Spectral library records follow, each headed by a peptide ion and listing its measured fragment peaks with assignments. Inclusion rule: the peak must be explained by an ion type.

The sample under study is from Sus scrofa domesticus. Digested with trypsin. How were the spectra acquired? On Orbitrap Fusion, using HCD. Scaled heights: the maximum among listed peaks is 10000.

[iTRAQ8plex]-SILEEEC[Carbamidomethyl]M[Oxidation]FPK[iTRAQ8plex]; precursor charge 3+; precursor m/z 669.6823
548.367 <10000> <y2>
747.451 <4741> <b4>
618.409 <4502> <b3>
451.313 <4490> <y1>
505.325 <4382> <b2>
274.687 <3240> <y2^2>
392.240 <3142> <b1>
876.494 <2961> <b5>
1005.536 <2292> <b6>
133.043 <1571> <imm(C(cam))>
487.314 <1343> <b2-H2O>
241.082 <1098> <internal EE-H2O>
259.093 <1090> <internal EE>
695.435 <1063> <y3>
477.328 <964> <a2>
308.074 <668> <internal C[Carbamidomethyl]M[Oxidation]>
1165.569 <635> <b7>
590.415 <593> <a3>
719.457 <549> <a4>
243.134 <477> <internal LE>
848.502 <412> <a5>
530.358 <353> <y2-H2O>
977.539 <352> <a6>
987.525 <306> <b6-H2O>
778.476 <297> <y4-CH4SO>
1137.571 <292> <a7>
370.124 <253> <internal EEE-H2O>
388.134 <235> <internal EEE>
600.396 <222> <b3-H2O>
1248.602 <216> <b8-CH4SO>
858.485 <213> <b5-H2O>
729.444 <203> <b4-H2O>
231.097 <194> <internal EE-CO>
Estimated confidence: 0.99